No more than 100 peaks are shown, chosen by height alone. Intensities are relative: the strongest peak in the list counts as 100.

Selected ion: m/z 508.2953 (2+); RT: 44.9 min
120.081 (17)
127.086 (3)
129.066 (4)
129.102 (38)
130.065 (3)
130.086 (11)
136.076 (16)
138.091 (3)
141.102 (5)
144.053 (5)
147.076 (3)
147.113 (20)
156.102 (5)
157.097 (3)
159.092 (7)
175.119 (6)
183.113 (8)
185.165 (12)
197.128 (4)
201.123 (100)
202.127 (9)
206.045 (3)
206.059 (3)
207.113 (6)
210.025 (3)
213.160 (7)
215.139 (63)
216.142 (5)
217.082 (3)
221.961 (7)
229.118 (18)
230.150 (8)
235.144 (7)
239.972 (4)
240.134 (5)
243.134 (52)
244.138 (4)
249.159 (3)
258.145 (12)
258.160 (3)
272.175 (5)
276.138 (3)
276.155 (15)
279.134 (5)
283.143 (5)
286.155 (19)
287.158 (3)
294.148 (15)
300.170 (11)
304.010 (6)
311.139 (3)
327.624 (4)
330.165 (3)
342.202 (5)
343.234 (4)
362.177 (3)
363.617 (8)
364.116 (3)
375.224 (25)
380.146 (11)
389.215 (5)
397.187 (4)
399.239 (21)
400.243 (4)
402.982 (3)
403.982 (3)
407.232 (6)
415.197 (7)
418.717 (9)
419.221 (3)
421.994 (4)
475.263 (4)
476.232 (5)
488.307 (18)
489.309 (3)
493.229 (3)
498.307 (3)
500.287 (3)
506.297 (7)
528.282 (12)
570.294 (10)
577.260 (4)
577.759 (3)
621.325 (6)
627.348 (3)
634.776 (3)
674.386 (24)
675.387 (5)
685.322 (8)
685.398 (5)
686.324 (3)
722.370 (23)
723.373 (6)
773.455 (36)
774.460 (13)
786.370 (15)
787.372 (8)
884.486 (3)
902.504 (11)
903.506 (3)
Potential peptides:
- LEVWLVEK - very strong, 99%
Modifications: none
Chemical formula: C49H78N10O13
Source protein: KH domain-containing protein 3 (KHDC3L, Q587J8)
Measured neutral mass: 1014.576 Da
Assignments: 215.139 a2 | 243.134 b2 | 129.102 y1-H2O | 773.455 y6 | 375.224 y3 | 674.386 y5 | 399.239 internal VWL | 147.113 y1 | 488.307 y4 | 276.155 y2 | 774.460 y6 13C | 258.145 y2-H2O | 528.282 b4 | 130.086 y1-NH3 | 902.504 y7 | 159.092 imm. W | 415.197 internal EVW | 675.387 y5 13C | 342.202 b3 | 216.142 a2 13C | 400.243 internal VWL 13C | 397.187 internal EVW-H2O | 244.138 b2 13C | 884.486 y7-H2O | 903.506 y7 13C | 489.309 y4 13C | 500.287 a4 | 498.307 internal VWLV

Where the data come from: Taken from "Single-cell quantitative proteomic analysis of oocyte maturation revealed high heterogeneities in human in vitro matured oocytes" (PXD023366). The sample was sourced from Homo sapiens. Experimental condition: material: oocyte (single cell); time: germinal vesicle stage; treatment: none (immature). For digestion, trypsin was used. Instrument = Q Exactive HF; fragmentation = HCD.